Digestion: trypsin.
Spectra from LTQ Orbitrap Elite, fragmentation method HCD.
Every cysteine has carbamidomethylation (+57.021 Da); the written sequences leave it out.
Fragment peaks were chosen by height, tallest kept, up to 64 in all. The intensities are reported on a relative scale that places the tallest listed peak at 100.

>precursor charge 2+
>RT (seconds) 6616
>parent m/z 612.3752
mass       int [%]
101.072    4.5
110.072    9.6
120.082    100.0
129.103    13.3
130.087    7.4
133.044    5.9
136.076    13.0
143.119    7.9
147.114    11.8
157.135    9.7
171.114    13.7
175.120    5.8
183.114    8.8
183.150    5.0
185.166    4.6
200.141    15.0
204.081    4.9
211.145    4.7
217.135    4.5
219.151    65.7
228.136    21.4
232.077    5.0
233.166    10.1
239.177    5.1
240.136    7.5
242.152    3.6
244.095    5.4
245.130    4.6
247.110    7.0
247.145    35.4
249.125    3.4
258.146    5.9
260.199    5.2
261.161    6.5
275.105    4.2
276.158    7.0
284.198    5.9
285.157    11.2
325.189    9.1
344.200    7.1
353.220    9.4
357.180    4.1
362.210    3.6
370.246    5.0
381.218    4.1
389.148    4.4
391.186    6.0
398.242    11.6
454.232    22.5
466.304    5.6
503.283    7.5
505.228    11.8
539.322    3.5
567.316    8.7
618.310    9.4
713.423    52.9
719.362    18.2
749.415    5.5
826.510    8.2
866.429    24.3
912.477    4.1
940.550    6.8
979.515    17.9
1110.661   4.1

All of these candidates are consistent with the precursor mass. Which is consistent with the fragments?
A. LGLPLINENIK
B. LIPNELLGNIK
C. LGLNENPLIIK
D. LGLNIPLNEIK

D - LGLNIPLNEIK.

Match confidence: very strong
Fragment matches:
- 713.423: y6
- 171.114: b2
- 129.103: y1-18
- 147.114: y1
- 398.242: b4
- 826.510: y7
- 143.119: a2
- 503.283: y4
- 130.087: y1-17
- 940.550: y8
- 284.198: b3
- 260.199: y2
- 370.246: a4
- 381.218: b4-17
- 1110.661: y10
Likely co-fragmented peptide: FVIFTLNDEK (2+, m/z 613.33): b2 247.145, y2 276.158, y3 391.186, y4 505.228, y5 618.310, y6 719.362, y7 866.429, y8 979.515